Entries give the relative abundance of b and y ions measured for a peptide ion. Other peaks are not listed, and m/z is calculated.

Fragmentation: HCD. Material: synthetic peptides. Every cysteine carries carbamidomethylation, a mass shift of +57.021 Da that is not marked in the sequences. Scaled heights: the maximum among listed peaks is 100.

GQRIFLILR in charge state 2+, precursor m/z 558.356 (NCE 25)
175.119	100	y1
186.087	14	b2
288.203	12	y2
342.188	23	b3
401.287	8	y3
414.758	9	b7++
465.816	7	y7++
471.300	5	b8++
514.371	11	y4
602.341	6	b5
661.440	21	y5
715.425	14	b6
774.524	35	y6
828.509	38	b7
941.593	69	b8

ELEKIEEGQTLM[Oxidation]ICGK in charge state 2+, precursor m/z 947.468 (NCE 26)
204.134	33	y2
243.134	17	b2
364.165	80	y3
372.177	27	b3
477.249	43	y4
500.271	40	b4
613.356	90	b5
624.284	43	y5
709.348	3	b12++
737.368	23	y6
742.398	47	b6
761.884	77	y13++
826.405	50	y14++
838.416	43	y7
871.441	63	b7
882.947	20	y15++
966.475	10	y8
1023.496	87	y9
1056.521	20	b9
1152.539	50	y10
1157.568	10	b10
1270.652	13	b11
1281.581	100	y11
1394.665	53	y12
1417.688	13	b12
1522.760	3	y13
1530.772	13	b13
1747.824	3	b15

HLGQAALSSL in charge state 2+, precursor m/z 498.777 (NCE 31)
110.071	7	H immonium
132.102	34	y1
219.134	51	y2
251.150	18	b2
254.137	7	b5++
289.656	16	b6++
306.166	8	y3
389.714	3	b8++
436.230	17	b4
507.267	51	b5
578.305	100	b6
691.389	44	b7
778.421	16	b8
865.453	5	b9